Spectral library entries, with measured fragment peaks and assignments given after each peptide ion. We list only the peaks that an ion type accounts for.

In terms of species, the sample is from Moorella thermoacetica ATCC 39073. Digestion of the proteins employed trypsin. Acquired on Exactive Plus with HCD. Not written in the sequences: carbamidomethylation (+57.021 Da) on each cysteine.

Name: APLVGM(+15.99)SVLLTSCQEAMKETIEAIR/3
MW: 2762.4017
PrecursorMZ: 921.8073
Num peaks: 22
282.180 100 b3+
310.212 30 internal PLV
353.252 38 a4+
381.249 37 b4+
702.417 33 y6+
831.445 56 y7+
883.923 49 y15++
940.459 30 y16++
940.969 38 y16++ iso1
959.544 43 y8+
997.003 44 y17++
997.498 63 y17++ iso1
1046.540 26 y18++
1090.054 37 y19++
1160.088 48 y21-CH4SO++
1161.616 49 y10+
1192.085 51 y21++
1209.610 25 y22-CH4SO++
1241.622 32 y22++
1665.783 36 y14+
1766.831 34 y15+
1879.914 25 y16+
Assignment confidence: firm

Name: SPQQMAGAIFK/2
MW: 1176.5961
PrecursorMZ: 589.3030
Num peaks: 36
84.045 23 immonium Q-NH3
84.081 24 immonium K-NH3
86.097 100 immonium L/I
101.071 32 immonium Q
104.053 4 immonium M
120.081 36 immonium F
129.066 5 internal AG
129.102 40 y1-H2O+
130.086 13 y1-NH3+
147.113 23 y1+
157.097 26 a2+
157.133 13 internal AI-CO
185.092 16 b2+
185.128 9 internal AI
200.103 4 internal AGA
226.118 13 internal PQ
242.150 5 internal GAI
257.124 3 internal QQ
276.172 4 y2-H2O+
294.180 26 y2+
295.140 6 b3-H2O+
313.150 5 b3+
313.187 4 internal AGAI
331.143 5 internal QMA
354.177 7 internal PQQ
407.265 5 y3+
441.204 5 b4+
535.323 11 y5+
537.278 4 y10-NH3++
545.789 11 y10++
606.360 15 y6+
737.401 16 y7+
848.431 9 y8-NH3+
865.458 11 y8+
976.493 8 y9-NH3+
993.518 6 y9+
Assignment confidence: firm